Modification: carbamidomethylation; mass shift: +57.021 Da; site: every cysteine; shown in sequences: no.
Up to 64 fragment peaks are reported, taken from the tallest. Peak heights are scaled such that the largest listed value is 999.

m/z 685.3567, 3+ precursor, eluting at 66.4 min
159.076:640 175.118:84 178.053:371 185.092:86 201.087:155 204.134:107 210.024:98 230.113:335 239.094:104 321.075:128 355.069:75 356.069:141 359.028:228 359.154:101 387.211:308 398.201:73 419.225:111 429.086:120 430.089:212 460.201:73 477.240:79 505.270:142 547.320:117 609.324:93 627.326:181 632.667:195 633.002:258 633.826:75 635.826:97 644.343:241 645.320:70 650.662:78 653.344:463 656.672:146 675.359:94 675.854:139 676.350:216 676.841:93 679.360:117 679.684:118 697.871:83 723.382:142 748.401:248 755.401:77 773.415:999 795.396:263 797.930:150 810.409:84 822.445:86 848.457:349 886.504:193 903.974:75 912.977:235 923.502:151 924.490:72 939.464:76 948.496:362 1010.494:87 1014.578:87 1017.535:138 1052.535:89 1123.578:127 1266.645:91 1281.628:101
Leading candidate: none found
Measured neutral mass: 2053.048 Da

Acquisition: The study's record names Homo sapiens and Mus musculus. The protease used was trypsin. Instrument of acquisition: Q Exactive.